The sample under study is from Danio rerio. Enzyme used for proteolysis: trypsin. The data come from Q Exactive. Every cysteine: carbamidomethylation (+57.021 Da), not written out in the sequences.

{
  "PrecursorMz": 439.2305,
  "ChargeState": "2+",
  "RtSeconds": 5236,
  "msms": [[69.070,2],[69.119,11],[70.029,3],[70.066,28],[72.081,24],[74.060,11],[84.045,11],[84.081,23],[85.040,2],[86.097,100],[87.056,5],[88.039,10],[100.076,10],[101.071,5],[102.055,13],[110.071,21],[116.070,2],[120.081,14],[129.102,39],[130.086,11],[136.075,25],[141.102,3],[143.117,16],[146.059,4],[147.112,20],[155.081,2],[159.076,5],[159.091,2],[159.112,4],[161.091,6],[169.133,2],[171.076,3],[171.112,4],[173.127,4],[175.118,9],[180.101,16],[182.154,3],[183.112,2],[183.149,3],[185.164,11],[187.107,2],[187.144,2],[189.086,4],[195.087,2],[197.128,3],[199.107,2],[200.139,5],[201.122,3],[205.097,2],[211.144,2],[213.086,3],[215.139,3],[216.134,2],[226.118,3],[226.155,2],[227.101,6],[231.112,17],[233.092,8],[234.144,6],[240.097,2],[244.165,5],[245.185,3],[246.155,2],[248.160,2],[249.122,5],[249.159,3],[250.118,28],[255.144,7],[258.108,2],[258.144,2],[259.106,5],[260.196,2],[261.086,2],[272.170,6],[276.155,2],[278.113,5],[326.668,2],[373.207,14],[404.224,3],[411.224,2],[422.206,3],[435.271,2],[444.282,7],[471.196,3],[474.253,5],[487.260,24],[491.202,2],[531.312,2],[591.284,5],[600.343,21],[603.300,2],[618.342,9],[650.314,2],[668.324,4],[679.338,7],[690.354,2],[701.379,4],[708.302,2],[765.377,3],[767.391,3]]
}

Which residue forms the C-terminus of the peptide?
Arginine, symbol R.

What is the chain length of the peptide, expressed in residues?
Length: 7 residues.

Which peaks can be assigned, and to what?
175.12 [y1], 272.17 [y2], 487.26 [y4], 600.34 [y5], 278.11 [b2], 255.14 [y2-17], 261.09 [b2-17], 87.06 [a1], 250.12 [a2], 70.07 [imm. P], 84.05 [imm. Q-17], 86.10 [imm. L/I], 101.07 [imm. Q], 136.08 [imm. Y]

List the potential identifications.
NYISQPR
Confidence in the match: very likely
Probably mixed in: IM[+15.9949]SSPLSK, charge 2, m/z 439.74; its peaks: 147.11 [y1], 234.14 [y2], 444.28 [y4], 531.31 [y5], 618.34 [y6], 765.38 [y7]